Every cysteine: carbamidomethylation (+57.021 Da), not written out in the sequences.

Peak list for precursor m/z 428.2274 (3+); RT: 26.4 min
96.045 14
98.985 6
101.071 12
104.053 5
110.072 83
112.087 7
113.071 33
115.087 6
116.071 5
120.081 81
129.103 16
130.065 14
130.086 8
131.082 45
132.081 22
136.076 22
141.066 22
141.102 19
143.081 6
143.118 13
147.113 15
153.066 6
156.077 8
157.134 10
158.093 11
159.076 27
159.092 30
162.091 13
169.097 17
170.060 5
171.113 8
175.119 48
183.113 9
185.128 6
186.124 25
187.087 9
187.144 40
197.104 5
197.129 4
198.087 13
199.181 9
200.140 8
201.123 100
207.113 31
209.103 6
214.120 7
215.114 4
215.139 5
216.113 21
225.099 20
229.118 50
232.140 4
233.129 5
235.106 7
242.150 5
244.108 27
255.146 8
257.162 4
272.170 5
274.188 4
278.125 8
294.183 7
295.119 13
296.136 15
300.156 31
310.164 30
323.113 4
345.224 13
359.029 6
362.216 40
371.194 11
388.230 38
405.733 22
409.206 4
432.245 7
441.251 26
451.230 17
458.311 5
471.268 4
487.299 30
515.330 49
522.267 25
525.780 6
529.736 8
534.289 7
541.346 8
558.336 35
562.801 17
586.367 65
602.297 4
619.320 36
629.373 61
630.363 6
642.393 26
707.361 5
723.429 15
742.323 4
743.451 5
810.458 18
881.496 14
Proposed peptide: GTGWASHAGIAVR, probability 0.99
Modified residues: none; Formula: C56H87N19O16; Monoisotopic mass: 1281.6578 Da; Precursor mass error: +2.0 ppm; Share of listed intensity explained: 34%; Bonds covered: 11 of 12; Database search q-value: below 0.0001
Identified fragments: y(1) (175.119) | y(2) (274.188) | y(3) (345.224) | y(4) (458.311) | y(5) (515.330) | y(6) (586.367) | y(7) (723.429) | y(7)²⁺ (362.216) | y(8) (810.458) | y(8)²⁺ (405.733) | y(9) (881.496) | y(9)²⁺ (441.251) | y(10)²⁺ (534.289) | y(11)²⁺ (562.801) | b(2) (159.076) | y(1)-NH3 (158.093) | y(2)-NH3 (257.162) | y(9)-H2O²⁺ (432.245) | y(10)-NH3²⁺ (525.780) | b(2)-H2O (141.066) | b(3)-H2O (198.087) | a(2) (131.082) | int AGI (242.150) | int ASH-H2O (278.125) | int ASH (296.136) | imm H (110.072) | imm R-NH3 (112.087) | imm W (159.092)

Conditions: Cleavage enzyme: trypsin. Frag. method: HCD.